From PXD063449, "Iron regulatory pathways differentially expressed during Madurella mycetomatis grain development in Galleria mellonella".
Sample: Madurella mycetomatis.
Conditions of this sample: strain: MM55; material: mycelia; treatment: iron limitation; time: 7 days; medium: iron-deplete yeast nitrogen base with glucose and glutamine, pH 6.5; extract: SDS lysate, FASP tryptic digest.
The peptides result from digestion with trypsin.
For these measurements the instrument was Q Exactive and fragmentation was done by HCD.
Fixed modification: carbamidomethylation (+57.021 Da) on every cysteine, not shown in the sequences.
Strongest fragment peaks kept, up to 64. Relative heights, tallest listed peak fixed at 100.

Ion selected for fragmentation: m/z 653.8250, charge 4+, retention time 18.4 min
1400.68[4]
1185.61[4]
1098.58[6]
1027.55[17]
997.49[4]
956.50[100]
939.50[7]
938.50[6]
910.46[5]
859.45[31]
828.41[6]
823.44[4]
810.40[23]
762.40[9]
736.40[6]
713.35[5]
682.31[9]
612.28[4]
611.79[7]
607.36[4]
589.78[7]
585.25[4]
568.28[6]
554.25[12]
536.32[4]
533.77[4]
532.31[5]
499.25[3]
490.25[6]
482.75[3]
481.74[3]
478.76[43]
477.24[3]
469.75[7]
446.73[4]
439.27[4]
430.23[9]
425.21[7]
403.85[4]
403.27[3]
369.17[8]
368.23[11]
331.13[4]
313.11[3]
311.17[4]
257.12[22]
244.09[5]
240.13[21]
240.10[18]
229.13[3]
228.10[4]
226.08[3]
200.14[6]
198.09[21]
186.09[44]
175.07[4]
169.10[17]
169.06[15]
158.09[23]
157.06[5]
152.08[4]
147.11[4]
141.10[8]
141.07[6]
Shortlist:
- NAAPAAKPAAESSSSSSAAPPTEEQKK, 0.90
Chemical formula: C108H178N32O43
Theoretical neutral mass: 2611.2726 Da
Mass error: -0.6 ppm
Bonds covered: 11 of 26
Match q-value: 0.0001
From protein: Small glutamine-rich tetratricopeptide repeat-containing protein 2 (MMYC01_209724, A0A175VRT1)
Protein positions: 76-102
Organism: Madurella mycetomatis
Measured neutral mass: 2611.271 Da
Residues the ladder does not order: N1-A2, P4-S16, T22-E23, Q25-K26
Labelled peaks: 141.10: internal-AP-CO; 147.11: y1+; 157.06: internal-SS-H2O; 158.09: a2+; 169.06: b2-NH3+; 169.10: internal-AP; 175.07: internal-SS; 186.09: b2+; 200.14: internal-AK; 229.13: a3+; 240.10: b3-NH3+; 240.13: internal-AAP; 257.12: b3+; 311.17: internal-AAPA; 368.23: internal-PAAK; 403.27: y3+; 425.21: internal-PPTE; 430.23: y7++; 469.75: y8-H2O++; 478.76: y8++; 532.31: y4+; 536.32: internal-PAAKPA; 554.25: internal-PPTEE; 585.25: internal-PTEEQ; 682.31: internal-PPTEEQ; 713.35: internal-PTEEQK; 762.40: y6+; 859.45: y7+; 938.50: y8-H2O+; 939.50: y8-H2O+ 13C; 956.50: y8+; 1027.55: y9+; 1098.58: y10+; 1185.61: y11+